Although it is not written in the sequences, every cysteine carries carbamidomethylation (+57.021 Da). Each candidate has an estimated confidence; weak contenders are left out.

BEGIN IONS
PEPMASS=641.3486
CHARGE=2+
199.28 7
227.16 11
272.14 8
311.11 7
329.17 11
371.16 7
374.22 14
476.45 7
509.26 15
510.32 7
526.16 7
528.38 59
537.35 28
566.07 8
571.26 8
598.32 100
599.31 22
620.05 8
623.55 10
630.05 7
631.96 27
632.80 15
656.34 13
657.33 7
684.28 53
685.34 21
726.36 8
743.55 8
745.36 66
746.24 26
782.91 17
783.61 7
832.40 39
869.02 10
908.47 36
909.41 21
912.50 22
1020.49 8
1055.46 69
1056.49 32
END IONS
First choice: LLFYFPPAADK
How sure: firm, 99%
Competing matches: none
Modified residues: none
Molecular formula: C65H92N12O15
Calculated mass: 1280.6805 Da
Precursor mass error: +1.7 ppm
Matched intensity: 70%
Cleavages seen: 5 of 10
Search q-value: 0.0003
Protein: Diphosphomevalonate decarboxylase (KP509_03G050200, A0A8T2V3X2)
Taxon: Ceratopteris richardii
Observed mass: 1280.683 Da
Fragment ions: a2 = 199.28, b2 = 227.16, b3 = 374.22, a4 = 509.26, y9++ = 528.38, b4 = 537.35, y6 = 598.32, y6 iso1 = 599.31, a5 = 656.34, b5 = 684.28, b5 iso1 = 685.34, y7 = 745.36, y7 iso1 = 746.24, y8 = 908.47, y8 iso1 = 909.41, b9 = 1020.49, y9 = 1055.46, y9 iso1 = 1056.49

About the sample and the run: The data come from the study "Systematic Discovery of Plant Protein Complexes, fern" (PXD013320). The origin of the sample is Ceratopteris richardii. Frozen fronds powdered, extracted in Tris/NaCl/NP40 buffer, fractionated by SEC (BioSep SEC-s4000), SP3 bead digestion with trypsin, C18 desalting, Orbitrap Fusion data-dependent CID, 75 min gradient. Conditions of this sample: run type: fraction series; material: frond extract; extract: native extract, size exclusion chromatography. For digestion, trypsin was used. Tandem mass spectra were obtained on Orbitrap Fusion. Fragments were measured at unit resolution, so match them within 0.5 m/z.